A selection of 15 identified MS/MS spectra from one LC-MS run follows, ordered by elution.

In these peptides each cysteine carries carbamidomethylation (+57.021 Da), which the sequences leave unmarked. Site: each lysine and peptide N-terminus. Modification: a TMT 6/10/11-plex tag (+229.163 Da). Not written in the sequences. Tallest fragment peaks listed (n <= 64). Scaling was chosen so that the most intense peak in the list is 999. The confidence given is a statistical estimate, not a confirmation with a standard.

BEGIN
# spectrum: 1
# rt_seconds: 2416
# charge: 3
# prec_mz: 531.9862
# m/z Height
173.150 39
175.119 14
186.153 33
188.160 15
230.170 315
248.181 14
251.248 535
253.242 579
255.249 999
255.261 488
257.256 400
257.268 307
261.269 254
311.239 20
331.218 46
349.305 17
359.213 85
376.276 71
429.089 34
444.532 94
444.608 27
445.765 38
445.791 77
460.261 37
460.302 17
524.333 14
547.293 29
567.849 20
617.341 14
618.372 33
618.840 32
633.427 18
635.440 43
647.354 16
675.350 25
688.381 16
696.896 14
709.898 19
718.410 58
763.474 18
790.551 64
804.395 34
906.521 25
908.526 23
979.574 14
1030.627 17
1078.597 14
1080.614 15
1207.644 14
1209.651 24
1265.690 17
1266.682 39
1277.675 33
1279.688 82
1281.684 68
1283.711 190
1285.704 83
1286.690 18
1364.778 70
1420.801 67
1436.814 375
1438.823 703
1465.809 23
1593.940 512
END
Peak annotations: {"376.276": "y1+ +K", "790.551": "y3+ +GK", "460.302": "y4++ +E", "524.333": "y5++ +Q", "567.849": "y6++ +S", "618.372": "y7++ +T", "359.213": "b1+ +E", "460.261": "b2+ +T", "547.293": "b3+ +S", "675.350": "b4+ +Q", "804.395": "b5+ +E", "1030.627": "y5-NH3+", "331.218": "a1+", "647.354": "a4+", "1593.940": "prec+", "230.170": "tag ion"}
First choice: ETSQEGKK
Confidence: probable
Protein's organism: Cyprinodon variegatus
Order not fixed by the main ion series: G6-K7

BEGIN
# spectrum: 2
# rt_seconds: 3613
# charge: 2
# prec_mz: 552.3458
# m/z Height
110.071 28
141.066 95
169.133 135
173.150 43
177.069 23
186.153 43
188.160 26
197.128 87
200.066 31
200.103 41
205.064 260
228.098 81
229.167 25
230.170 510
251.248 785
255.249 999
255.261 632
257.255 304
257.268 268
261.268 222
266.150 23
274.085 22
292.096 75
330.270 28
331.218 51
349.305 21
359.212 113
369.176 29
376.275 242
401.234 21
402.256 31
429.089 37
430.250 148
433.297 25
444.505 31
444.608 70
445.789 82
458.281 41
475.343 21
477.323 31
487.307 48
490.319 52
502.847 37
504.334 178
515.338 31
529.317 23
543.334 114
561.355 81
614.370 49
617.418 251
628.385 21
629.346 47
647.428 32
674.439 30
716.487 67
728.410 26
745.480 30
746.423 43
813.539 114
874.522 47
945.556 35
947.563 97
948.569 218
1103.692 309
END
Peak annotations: {"376.275": "y1+ +K", "433.297": "y2+ +G", "490.319": "y3+ +G", "561.355": "y4+ +A", "674.439": "y5+ +L", "745.480": "y6+ +A", "359.212": "b1+ +E", "430.250": "b2+ +A", "543.334": "b3+ +L", "614.370": "b4+ +A", "728.410": "b6+ +GG", "331.218": "a1+", "402.256": "a2+", "515.338": "a3+", "230.170": "tag ion"}
First choice: EALAGGK
Confidence: probable
Protein's organism: Cyprinodon variegatus
Order not fixed by the main ion series: none

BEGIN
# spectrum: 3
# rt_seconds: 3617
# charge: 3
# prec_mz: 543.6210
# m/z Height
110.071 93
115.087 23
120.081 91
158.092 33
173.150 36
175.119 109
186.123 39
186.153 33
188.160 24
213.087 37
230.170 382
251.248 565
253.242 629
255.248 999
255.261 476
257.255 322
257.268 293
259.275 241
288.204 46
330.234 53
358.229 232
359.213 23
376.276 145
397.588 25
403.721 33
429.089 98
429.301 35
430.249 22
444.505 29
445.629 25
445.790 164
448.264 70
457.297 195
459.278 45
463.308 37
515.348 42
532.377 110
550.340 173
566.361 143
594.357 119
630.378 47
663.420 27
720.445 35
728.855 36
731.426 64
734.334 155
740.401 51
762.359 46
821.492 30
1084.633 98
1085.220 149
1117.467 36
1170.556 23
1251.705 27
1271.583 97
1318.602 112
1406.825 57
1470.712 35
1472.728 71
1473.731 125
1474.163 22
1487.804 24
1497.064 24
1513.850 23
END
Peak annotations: {"376.276": "y1+ +K", "532.377": "y2+ +R", "448.264": "y5++ +FTD", "358.229": "b1+ +Q", "459.278": "b2+ +T", "734.334": "b4+ +CD", "515.348": "y2-NH3+", "630.378": "y3-NH3+", "731.426": "y4-NH3+", "330.234": "a1+", "120.081": "F immonium", "230.170": "tag ion"}
First choice: QTCDFTDRK
Confidence: probable
Order not fixed by the main ion series: C3-D4, F5-D7

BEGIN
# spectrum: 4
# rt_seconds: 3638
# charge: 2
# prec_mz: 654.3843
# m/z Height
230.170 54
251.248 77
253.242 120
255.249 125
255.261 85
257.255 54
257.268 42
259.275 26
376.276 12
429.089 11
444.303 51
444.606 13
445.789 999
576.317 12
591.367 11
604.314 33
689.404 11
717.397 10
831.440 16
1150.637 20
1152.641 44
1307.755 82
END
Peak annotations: {"376.276": "y1+ +K", "591.367": "y3+ +NT", "604.314": "b4+", "717.397": "b5+ +L", "831.440": "b6+ +N", "576.317": "a4+", "689.404": "a5+", "1307.755": "prec+", "230.170": "tag ion"}
First choice: GTSELNTK
Confidence: probable
Order not fixed by the main ion series: G1-E4

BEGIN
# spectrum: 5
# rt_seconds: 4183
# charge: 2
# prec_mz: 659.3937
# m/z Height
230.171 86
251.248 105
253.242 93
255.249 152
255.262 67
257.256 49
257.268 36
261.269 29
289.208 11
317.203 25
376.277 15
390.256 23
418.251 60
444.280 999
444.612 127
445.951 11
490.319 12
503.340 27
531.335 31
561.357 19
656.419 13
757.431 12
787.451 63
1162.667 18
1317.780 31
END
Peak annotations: {"376.277": "y1+ +K", "490.319": "y2+ +N", "561.357": "y3+ +A", "787.451": "y5+ +PE", "317.203": "b1+ +S", "418.251": "b2+ +T", "531.335": "b3+ +L", "757.431": "b5+ +PE", "289.208": "a1+", "390.256": "a2+", "503.340": "a3+", "1317.780": "prec+", "230.171": "tag ion"}
First choice: STLPEANK
Confidence: probable
Protein's organism: Cyprinodon variegatus
Order not fixed by the main ion series: P4-E5

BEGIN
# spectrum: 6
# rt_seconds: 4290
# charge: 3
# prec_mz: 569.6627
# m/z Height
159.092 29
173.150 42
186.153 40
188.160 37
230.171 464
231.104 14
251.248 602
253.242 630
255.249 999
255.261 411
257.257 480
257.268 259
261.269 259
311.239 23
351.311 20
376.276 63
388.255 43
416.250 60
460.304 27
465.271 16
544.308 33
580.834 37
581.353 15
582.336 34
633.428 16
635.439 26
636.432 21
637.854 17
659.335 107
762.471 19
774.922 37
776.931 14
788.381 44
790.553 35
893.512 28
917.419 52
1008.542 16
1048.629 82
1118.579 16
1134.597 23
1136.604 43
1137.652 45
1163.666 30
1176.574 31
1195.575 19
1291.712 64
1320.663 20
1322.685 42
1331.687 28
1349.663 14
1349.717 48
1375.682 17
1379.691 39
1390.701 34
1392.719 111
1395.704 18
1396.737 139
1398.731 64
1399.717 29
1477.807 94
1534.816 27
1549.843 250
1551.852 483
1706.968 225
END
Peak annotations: {"376.276": "y1+ +K", "790.553": "y3+ +GK", "460.304": "y4++ +E", "1048.629": "y5+ +E", "1163.666": "y6+ +D", "582.336": "y6++", "1291.712": "y7+ +Q", "416.250": "b1+ +W", "544.308": "b2+ +Q", "659.335": "b3+ +D", "788.381": "b4+ +E", "917.419": "b5+ +E", "1331.687": "b7+ +GK", "637.854": "y7-NH3++", "388.255": "a1+", "1706.968": "prec+", "159.092": "W immonium", "230.171": "tag ion"}
First choice: WQDEEGKK
Confidence: probable
Order not fixed by the main ion series: G6-K7

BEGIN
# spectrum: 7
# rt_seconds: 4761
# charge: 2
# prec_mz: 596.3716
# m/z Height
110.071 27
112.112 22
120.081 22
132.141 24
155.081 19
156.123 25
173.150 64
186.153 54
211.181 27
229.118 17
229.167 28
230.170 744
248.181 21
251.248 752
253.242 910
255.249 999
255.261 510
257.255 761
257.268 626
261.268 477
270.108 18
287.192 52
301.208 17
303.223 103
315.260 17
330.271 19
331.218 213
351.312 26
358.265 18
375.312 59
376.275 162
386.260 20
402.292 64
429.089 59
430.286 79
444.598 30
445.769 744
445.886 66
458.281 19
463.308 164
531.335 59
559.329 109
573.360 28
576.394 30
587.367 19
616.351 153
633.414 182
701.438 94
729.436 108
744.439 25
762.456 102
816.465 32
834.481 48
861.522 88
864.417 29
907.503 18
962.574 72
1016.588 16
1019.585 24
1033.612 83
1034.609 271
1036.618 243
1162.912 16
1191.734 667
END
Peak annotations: {"376.275": "y1+ +K", "463.308": "y2+ +S", "576.394": "y3+ +L", "633.414": "y4+ +G", "762.456": "y5+ +E", "861.522": "y6+ +V", "331.218": "b1+ +T", "430.286": "b2+ +V", "559.329": "b3+ +E", "616.351": "b4+ +G", "729.436": "b5+ +L", "816.465": "b6+ +S", "358.265": "y1-H2O+", "744.439": "y5-H2O+", "303.223": "a1+", "402.292": "a2+", "531.335": "a3+", "701.438": "a5+", "587.367": "prec-H2O++", "1191.734": "prec+", "230.170": "tag ion"}
First choice: TVEGLSK
Confidence: secure
Protein's organism: Cyprinodon variegatus
Order not fixed by the main ion series: none

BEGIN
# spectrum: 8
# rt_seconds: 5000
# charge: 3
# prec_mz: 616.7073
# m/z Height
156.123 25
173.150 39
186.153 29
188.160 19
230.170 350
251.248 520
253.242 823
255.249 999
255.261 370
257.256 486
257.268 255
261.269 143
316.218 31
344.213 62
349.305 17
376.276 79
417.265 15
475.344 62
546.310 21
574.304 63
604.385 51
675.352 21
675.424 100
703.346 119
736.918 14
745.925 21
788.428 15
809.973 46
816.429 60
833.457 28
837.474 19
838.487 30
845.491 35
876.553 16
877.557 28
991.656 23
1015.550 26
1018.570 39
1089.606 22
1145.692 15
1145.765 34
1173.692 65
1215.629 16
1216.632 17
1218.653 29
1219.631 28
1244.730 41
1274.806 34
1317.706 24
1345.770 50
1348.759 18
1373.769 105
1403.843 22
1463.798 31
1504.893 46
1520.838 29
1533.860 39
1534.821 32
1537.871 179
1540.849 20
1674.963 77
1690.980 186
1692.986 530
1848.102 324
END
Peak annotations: {"376.276": "y1+ +K", "475.344": "y2+ +V", "604.385": "y3+ +E", "675.424": "y4+ +A", "1145.765": "y6+ +LK", "1274.806": "y7+ +E", "1403.843": "y8+ +E", "1504.893": "y9+ +T", "344.213": "b1+ +N", "574.304": "b3+ +TE", "703.346": "b4+ +E", "816.429": "b5+ +L", "1173.692": "b6+ +K", "1244.730": "b7+ +A", "1373.769": "b8+ +E", "736.918": "b9++ +V", "316.218": "a1+", "417.265": "a2+", "546.310": "a3+", "675.352": "a4+", "1145.692": "a6+", "1345.770": "a8+", "1848.102": "prec+", "230.170": "tag ion"}
First choice: NTEELKAEVK
Confidence: probable
Protein's organism: Cyprinodon variegatus
Order not fixed by the main ion series: none

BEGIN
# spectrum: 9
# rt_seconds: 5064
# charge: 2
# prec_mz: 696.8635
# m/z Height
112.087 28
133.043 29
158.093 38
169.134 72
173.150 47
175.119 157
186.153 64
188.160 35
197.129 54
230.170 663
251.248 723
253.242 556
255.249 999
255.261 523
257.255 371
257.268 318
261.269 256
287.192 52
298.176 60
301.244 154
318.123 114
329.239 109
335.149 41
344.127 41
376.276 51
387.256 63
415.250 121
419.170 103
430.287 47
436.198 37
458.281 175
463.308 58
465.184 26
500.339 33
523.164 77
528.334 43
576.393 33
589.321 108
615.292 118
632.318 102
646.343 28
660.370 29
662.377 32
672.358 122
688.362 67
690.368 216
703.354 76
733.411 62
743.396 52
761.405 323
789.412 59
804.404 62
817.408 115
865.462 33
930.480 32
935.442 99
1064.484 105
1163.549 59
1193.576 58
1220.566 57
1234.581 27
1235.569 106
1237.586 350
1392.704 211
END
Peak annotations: {"175.119": "y1+ +R", "335.149": "y2+ +C", "436.198": "y3+ +T", "632.318": "y5+ +PV", "703.354": "y6+ +A", "804.404": "y7+ +T", "935.442": "y8+ +M", "1064.484": "y9+ +E", "329.239": "b1+ +V", "458.281": "b2+ +E", "589.321": "b3+ +M", "690.368": "b4+ +T", "761.405": "b5+ +A", "158.093": "y1-NH3+", "318.123": "y2-NH3+", "419.170": "y3-NH3+", "615.292": "y5-NH3+", "672.358": "b4-H2O+", "743.396": "b5-H2O+", "301.244": "a1+", "430.287": "a2+", "662.377": "a4+", "733.411": "a5+", "298.176": "int(PVT)", "112.087": "R-NH3 immonium", "133.043": "C(cam) immonium", "230.170": "tag ion"}
First choice: VEMTAPVTCR
Confidence: secure
Protein's organism: Cyprinodon variegatus
Order not fixed by the main ion series: P6-V7

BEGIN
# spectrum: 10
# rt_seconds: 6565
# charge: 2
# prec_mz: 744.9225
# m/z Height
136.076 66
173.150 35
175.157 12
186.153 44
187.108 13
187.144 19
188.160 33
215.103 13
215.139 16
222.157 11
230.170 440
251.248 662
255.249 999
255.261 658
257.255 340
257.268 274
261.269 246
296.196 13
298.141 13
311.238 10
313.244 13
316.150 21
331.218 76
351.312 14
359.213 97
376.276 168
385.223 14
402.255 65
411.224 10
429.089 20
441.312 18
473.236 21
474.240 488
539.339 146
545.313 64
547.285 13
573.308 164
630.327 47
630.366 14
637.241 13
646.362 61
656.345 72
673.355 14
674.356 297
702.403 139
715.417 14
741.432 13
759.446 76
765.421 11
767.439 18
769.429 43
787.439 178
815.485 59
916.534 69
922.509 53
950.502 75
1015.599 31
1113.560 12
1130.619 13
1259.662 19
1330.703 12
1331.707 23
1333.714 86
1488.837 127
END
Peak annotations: {"376.276": "y1+ +K", "539.339": "y2+ +Y", "702.403": "y3+ +Y", "815.485": "y4+ +L", "916.534": "y5+ +T", "1015.599": "y6+ +V", "1130.619": "y7+ +D", "359.213": "b1+ +E", "474.240": "b2+ +D", "573.308": "b3+ +V", "674.356": "b4+ +T", "787.439": "b5+ +L", "950.502": "b6+ +Y", "1113.560": "b7+ +Y", "656.345": "b4-H2O+", "769.429": "b5-H2O+", "331.218": "a1+", "545.313": "a3+", "646.362": "a4+", "759.446": "a5+", "922.509": "a6+", "1488.837": "prec+", "298.141": "int(DVT-H2O)", "316.150": "int(DVT)", "136.076": "Y immonium", "230.170": "tag ion"}
First choice: EDVTLYYK
Confidence: secure
Protein's organism: Cyprinodon variegatus
Order not fixed by the main ion series: none

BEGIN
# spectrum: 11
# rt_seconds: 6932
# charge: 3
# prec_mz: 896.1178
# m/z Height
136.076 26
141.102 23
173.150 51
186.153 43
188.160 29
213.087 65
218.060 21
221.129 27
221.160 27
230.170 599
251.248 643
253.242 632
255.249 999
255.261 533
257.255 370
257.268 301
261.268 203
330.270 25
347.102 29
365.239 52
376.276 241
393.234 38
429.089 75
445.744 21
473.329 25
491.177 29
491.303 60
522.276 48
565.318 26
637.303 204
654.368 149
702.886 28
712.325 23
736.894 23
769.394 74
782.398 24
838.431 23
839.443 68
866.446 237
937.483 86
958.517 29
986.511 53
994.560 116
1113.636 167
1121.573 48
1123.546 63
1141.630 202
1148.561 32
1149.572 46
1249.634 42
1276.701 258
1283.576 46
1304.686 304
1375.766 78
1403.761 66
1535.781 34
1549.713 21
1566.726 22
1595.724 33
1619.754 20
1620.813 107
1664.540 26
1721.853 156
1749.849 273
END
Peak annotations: {"376.276": "y1+ +K", "491.303": "y2+ +D", "654.368": "y3+ +Y", "769.394": "y4+ +D", "866.446": "y5+ +P", "937.483": "y6+ +A", "1123.546": "y8+ +GE", "1283.576": "y9+ +C", "393.234": "b1+ +Y", "522.276": "b2+ +E", "637.303": "b3+ +D", "994.560": "b4+ +K", "1141.630": "b5+ +F", "1304.686": "b6+ +Y", "1403.761": "b7+ +V", "782.398": "b8++ +C", "1620.813": "b9+ +G", "1749.849": "b10+ +E", "365.239": "a1+", "1113.636": "a5+", "1276.701": "a6+", "1375.766": "a7+", "1721.853": "a10+", "347.102": "int(CGE)", "491.177": "int(PDYD)", "136.076": "Y immonium", "230.170": "tag ion"}
First choice: YEDKFYVCGEAPDYDK
Confidence: secure
Protein's organism: Cyprinodon variegatus
Order not fixed by the main ion series: none

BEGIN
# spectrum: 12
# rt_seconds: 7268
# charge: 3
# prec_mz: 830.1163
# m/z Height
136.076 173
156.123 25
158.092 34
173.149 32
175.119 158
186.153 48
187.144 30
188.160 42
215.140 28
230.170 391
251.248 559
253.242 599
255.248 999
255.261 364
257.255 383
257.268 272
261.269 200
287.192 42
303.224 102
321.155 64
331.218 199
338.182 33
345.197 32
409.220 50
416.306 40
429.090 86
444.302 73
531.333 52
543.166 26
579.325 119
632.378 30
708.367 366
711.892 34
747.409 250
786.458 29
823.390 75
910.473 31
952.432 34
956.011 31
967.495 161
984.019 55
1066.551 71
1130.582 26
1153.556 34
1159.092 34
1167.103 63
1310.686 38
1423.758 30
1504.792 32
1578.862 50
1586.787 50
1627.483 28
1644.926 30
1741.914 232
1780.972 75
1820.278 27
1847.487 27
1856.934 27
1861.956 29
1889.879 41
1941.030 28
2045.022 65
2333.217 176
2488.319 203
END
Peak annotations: {"175.119": "y1+ +R", "338.182": "y2+ +Y", "409.220": "y3+ +A", "579.325": "y5+ +GI", "708.367": "y6+ +E", "823.390": "y7+ +D", "952.432": "y8+ +E", "711.892": "y10++ +LK", "1578.862": "y12+ +GV", "1741.914": "y13+ +Y", "1856.934": "y14+ +D", "2045.022": "y16+ +ST", "331.218": "b1+ +T", "444.302": "b2+ +I", "531.333": "b3+ +S", "632.378": "b4+ +T", "747.409": "b5+ +D", "910.473": "b6+ +Y", "967.495": "b7+ +G", "1066.551": "b8+ +V", "1780.972": "b12+", "984.019": "b14++ +EG", "158.092": "y1-NH3+", "321.155": "y2-NH3+", "303.224": "a1+", "416.306": "a2+", "2488.319": "prec+", "136.076": "Y immonium", "230.170": "tag ion"}
First choice: TISTDYGVLKEDEGIAYR
Confidence: secure
Protein's organism: Cyprinodon variegatus
Order not fixed by the main ion series: L9-K10

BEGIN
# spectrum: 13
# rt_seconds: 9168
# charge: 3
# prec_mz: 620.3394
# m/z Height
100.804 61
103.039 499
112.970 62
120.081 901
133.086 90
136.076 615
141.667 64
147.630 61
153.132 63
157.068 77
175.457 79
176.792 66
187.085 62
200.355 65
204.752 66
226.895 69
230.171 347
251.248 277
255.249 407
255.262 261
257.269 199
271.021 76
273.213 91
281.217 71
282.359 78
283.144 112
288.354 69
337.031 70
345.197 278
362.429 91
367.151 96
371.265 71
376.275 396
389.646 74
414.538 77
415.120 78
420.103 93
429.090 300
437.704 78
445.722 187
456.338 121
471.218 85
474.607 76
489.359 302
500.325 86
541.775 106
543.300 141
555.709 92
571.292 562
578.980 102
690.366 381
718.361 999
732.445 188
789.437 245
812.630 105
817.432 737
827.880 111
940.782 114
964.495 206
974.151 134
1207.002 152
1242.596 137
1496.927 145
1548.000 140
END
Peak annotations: {"376.275": "y1+ +K", "489.359": "y2+ +L", "732.445": "y4+ +DQ", "345.197": "b1+ +D", "571.292": "b3+ +PE", "718.361": "b4+ +F", "817.432": "b5+ +V", "964.495": "b6+ +F", "1242.596": "b8+ +YD", "543.300": "a3+", "690.366": "a4+", "789.437": "a5+", "120.081": "F immonium", "136.076": "Y immonium", "230.171": "tag ion"}
First choice: DPEFVFYDQLK
Confidence: secure
Order not fixed by the main ion series: P2-E3

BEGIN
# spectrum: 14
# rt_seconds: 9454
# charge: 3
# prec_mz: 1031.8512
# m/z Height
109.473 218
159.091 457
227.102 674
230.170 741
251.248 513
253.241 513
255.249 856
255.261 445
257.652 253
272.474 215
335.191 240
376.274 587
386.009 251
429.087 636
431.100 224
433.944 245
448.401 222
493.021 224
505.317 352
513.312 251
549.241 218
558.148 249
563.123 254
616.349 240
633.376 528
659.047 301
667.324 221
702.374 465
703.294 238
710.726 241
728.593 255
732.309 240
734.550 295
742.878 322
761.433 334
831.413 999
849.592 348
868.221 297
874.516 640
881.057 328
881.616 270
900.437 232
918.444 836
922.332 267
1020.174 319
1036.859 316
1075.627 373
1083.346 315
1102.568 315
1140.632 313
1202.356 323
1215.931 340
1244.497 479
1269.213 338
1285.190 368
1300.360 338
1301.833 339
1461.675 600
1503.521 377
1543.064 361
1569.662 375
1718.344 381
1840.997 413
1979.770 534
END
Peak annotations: {"376.274": "y1+ +K", "505.317": "y2+ +E", "633.376": "y3+ +Q", "761.433": "y4+ +Q", "874.516": "y5+ +L", "702.374": "b4+", "831.413": "b5+ +E", "918.444": "b6+ +S", "1102.568": "b8+ +LA", "616.349": "y3-NH3+", "900.437": "b6-H2O+", "159.091": "W immonium", "230.170": "tag ion"}
First choice: WTGQESLAQDDPEM(ox)WSLLQQEK
Confidence: probable
Protein's organism: Cyprinodon variegatus
Order not fixed by the main ion series: W1-Q4, L7-A8, Q9-L17

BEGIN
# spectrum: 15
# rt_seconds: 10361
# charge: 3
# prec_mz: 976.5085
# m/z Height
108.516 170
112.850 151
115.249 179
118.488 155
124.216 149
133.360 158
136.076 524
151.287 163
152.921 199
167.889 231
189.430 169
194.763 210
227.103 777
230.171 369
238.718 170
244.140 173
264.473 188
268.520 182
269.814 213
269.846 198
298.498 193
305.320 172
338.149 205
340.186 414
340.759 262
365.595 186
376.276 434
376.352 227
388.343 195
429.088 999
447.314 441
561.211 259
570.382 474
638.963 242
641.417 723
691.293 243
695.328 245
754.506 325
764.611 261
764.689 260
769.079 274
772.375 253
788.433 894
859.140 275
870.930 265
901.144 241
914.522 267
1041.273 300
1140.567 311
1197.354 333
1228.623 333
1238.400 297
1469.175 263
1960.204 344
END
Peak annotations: {"376.276": "y1+ +K", "447.314": "y2+ +A", "788.433": "y5+ +PED", "570.382": "b3+ +QVL", "641.417": "b4+ +A", "754.506": "b5+ +L", "914.522": "b6+ +C", "340.186": "int(PEL)", "136.076": "Y immonium", "230.171": "tag ion"}
First choice: QVLALCSYPELLSDSSFPEDAK
Confidence: probable
Protein's organism: Cyprinodon variegatus
Order not fixed by the main ion series: Q1-L3, S7-F17, P18-D20

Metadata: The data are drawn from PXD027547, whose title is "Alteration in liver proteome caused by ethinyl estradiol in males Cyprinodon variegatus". This sample is of Cyprinodon variegatus origin. Experimental condition: run type: fraction series; material: liver; sex: male; TMT mix: 5 ethinyl estradiol 100 ng/L pools and 5 solvent control (DMSO) pools; time: 7 days exposure. Proteins were proteolysed with trypsin. Measured on LTQ Orbitrap Elite.